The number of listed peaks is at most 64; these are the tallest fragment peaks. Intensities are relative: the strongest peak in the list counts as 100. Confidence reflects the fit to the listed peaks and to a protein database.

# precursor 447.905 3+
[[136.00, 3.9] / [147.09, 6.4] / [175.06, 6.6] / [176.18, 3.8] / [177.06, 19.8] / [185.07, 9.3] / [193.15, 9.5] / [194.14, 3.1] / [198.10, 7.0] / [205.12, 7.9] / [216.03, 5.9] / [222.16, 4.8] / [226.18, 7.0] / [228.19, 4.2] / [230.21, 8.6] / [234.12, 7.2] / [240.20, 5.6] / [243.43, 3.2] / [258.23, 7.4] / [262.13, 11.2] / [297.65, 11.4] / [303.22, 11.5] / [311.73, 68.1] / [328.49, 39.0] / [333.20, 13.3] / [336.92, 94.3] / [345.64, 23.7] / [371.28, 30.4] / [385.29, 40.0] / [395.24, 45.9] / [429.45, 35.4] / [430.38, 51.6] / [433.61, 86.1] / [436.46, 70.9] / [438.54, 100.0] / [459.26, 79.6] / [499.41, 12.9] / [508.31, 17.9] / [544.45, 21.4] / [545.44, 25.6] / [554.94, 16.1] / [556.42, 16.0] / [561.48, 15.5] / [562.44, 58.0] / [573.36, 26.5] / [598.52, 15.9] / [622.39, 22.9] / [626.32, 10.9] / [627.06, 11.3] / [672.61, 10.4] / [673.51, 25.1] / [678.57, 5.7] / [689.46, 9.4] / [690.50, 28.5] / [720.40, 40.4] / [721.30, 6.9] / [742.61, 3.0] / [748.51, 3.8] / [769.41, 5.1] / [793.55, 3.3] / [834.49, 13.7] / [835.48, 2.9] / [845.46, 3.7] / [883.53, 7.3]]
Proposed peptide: TRHLNFNPQSK (99%)
PTMs: none
Formula: C58H92N20O17
Explained intensity: 33%
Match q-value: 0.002
Species: Staphylococcus aureus
Order taken from the database: T1-R2, P8-Q9
Ions assigned:
ion	m/z
y1	147.09
b3^2+	198.10
a2 or y4^2+	230.21
y2	234.12
b2-H2O	240.20
b2	258.23
b5^2+	311.73
b6^2+	385.29
b3	395.24
y4	459.26
b4	508.31
b9^2+	554.94
y5	573.36
b10^2+	598.52
b5	622.39
y6	720.40
y6 iso1	721.30
b6	769.41
y7	834.49
y7 iso1	835.48
b7	883.53

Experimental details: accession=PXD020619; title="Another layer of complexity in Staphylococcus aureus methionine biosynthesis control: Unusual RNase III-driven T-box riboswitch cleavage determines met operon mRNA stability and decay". Sample source (organism): Staphylococcus aureus subsp. aureus str. Newman. The sample: strain: Newman; material: cells; medium: chemically defined medium without methionine; treatment: methionine addition after methionine deprivation; dose: 10 mM methionine. The digesting enzyme was trypsin. Fragment m/z values are accurate only to about 0.5.